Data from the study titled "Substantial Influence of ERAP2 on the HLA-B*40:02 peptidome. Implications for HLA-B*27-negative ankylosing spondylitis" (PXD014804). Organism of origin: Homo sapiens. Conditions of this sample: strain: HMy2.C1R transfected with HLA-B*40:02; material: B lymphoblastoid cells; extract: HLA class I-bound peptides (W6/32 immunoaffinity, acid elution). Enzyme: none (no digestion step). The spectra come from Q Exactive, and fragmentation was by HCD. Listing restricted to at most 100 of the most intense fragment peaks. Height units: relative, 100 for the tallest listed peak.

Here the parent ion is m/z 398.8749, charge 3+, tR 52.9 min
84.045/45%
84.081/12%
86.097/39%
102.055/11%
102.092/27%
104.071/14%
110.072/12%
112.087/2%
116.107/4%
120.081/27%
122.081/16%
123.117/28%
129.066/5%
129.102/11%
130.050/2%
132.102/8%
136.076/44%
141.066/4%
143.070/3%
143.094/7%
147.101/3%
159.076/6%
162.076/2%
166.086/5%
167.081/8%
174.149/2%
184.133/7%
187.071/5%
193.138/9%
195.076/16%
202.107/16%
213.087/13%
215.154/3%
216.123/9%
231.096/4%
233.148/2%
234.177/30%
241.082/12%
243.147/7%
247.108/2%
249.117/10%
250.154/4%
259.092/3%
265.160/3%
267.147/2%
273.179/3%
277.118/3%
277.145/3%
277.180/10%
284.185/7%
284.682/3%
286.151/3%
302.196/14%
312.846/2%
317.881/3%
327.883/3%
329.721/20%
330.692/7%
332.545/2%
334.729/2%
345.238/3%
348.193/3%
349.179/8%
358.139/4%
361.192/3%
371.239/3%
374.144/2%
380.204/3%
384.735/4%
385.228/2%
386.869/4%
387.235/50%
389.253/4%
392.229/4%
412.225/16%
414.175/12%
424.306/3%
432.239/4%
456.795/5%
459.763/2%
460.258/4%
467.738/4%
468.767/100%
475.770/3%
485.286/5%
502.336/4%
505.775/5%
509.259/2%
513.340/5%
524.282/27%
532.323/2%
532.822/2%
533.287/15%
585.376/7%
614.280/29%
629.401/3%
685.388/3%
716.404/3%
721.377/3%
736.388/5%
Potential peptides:
* EEYDRLRTL (very strong, 99%)
Mods: none; Chemical formula: C51H83N15O18; Calculated monoisotopic mass: 1193.6041 Da; Share of listed intensity explained: 42%; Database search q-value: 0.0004; Neutral mass: 1193.603 Da; Order not fixed by the main ion series: none
Peak assignments: imm(E-H2O) at 84.045; imm(L/I) at 86.097; a1 at 102.055; imm(R-NH3) at 112.087; y1 at 132.102; imm(Y) at 136.076; a2 at 231.096; y2 at 233.148; b2-H2O at 241.082; b2 at 259.092; y7+++ at 312.846; y5++ at 329.721; y3-H2O at 371.239; y6++ at 387.235; y3 at 389.253; y7-H2O++ at 459.763; y7-NH3++ at 460.258; y7++ at 468.767; y4 at 502.336; y8-H2O++ at 524.282; y8++ at 533.287